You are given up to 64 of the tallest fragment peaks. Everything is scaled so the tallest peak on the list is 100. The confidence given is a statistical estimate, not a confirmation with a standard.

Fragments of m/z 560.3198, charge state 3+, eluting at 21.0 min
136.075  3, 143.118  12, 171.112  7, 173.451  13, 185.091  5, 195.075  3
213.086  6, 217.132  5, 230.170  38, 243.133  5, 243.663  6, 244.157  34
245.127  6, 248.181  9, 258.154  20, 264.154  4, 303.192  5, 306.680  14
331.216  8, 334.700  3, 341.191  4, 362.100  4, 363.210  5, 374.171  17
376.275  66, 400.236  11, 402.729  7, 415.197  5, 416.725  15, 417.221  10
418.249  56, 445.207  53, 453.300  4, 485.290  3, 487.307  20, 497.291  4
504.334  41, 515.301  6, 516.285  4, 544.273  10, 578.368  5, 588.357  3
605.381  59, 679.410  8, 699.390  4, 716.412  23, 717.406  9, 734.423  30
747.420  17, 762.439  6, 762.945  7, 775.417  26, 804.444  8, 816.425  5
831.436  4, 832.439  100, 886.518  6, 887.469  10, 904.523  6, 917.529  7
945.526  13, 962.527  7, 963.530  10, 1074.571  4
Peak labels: 376.28 y1; 504.33 y2; 605.38 y3; 303.19 y3²⁺; 734.42 y4; 904.52 y6; 331.22 b1; 418.25 b2; 515.30 b3; 775.42 b5; 832.44 b6; 945.53 b7; 1074.57 b8; 244.16 y2-NH3²⁺; 588.36 y3-NH3; 716.41 y4-H2O; 886.52 y6-H2O; 400.24 b2-H2O; 497.29 b3-H2O; 487.31 a3; 747.42 a5; 804.44 a6; 917.53 a7; 143.12 internal-GL-CO; 171.11 internal-GL; 185.09 internal-SP; 243.13 internal-LE; 415.20 internal-PPYG; 445.21 internal-SPPY; 136.08 imm. Y; 230.17 intact tag
Top hit: [+229.1629]-TSPPYGLETQK[+229.1629]
Certainty: high
Mods: a TMT 6/10/11-plex tag on the N-terminus and a TMT 6/10/11-plex tag on K11
Elemental formula: C70[13C]8H125N15[15N]2O23
Calculated mass: 1677.9343 Da
Mass error: +1.9 ppm
Share of listed intensity explained: 73%
Backbone bonds with an ion: 9 of 10
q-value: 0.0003
Order not shown by the fragments: P4-Y5

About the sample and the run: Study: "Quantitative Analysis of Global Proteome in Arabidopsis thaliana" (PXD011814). The sample derives from Arabidopsis thaliana. The sample: material: seedling. The protease here was trypsin. Acquisition details: instrument Q Exactive, fragmentation HCD.